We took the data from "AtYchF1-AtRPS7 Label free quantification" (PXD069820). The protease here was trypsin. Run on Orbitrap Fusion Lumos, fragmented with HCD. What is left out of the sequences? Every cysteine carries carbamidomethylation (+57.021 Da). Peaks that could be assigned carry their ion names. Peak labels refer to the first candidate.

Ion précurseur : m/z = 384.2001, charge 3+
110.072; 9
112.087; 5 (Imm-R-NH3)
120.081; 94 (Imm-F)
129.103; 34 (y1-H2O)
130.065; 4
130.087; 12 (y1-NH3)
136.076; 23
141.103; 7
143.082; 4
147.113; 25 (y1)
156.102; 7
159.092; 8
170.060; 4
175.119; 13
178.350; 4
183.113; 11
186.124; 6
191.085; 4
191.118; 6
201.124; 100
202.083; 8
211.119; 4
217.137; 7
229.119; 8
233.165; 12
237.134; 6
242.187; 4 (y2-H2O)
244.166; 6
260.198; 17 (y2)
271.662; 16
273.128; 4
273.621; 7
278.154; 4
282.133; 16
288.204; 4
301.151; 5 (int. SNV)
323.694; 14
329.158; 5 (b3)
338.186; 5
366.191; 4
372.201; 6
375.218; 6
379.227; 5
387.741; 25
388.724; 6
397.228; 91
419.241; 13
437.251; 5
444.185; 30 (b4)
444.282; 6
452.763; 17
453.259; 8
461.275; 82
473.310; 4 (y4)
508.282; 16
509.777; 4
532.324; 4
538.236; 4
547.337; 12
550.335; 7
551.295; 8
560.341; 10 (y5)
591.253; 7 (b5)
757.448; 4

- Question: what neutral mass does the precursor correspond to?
  In daltons, 1149.578, from (m/z − 1.00728) × 3.

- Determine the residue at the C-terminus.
  That is lysine (K).

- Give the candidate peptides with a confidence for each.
  - GRDDFSNVLK, probability 99%

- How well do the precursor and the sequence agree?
  With a calculated m/z of 384.1999, the error comes to +0.6 ppm.

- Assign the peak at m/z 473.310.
  The m/z 473.310 peak is y4, meaning the last 4 residues (NVLK), charge 1+.